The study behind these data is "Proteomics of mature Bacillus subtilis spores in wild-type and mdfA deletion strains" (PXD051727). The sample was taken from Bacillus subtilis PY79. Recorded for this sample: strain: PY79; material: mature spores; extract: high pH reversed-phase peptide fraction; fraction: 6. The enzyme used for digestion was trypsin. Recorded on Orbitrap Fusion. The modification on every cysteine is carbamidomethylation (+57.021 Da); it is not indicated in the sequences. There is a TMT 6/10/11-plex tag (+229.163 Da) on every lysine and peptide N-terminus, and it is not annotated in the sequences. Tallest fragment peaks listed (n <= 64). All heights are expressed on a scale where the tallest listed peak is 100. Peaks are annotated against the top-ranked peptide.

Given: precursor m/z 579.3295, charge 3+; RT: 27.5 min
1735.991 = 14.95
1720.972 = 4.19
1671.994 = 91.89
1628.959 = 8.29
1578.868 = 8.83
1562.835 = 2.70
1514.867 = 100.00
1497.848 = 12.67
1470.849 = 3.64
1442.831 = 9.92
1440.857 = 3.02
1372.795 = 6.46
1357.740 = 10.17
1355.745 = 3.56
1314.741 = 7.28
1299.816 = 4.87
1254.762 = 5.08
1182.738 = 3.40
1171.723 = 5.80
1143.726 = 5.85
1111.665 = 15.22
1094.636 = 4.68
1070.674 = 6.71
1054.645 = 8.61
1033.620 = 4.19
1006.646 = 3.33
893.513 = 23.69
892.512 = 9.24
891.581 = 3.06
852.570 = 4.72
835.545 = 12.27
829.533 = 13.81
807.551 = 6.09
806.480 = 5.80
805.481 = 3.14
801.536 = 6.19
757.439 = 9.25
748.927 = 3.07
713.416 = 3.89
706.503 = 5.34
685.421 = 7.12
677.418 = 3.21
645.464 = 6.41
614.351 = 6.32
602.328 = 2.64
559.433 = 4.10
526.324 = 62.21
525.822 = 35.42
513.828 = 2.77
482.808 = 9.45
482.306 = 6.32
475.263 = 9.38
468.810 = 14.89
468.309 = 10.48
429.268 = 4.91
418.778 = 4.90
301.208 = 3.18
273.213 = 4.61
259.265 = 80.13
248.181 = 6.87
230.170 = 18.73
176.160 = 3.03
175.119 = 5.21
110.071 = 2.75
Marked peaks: 175.119 (y1 +R); 301.208 (b1 +A); 429.268 (b3 +GA); 614.351 (b5 +QG); 713.416 (b6 +V); 1070.674 (b7 +K); 1171.723 (b8 +T); 602.328 (y6-CH4SO); 1254.762 (b9-CH4SO); 1440.857 (b11-CH4SO); 273.213 (a1); 685.421 (a6); 1143.726 (a8); 1735.991 (parent); 230.170 (whole tag)
Potential peptides:
  AGAQGVKTM[Oxidation]VSGR	90%
Formula: C67[13C]8H132N20[15N]2O22S | Theoretical neutral mass: 1734.9816 Da | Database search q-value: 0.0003 | From protein: Small ribosomal subunit protein uS3 (rpsC, P21465) | Species: Bacillus subtilis | Observed mass: 1734.967 Da | Order not fixed by the main ion series: G2-A3, Q4-G5, M9-G12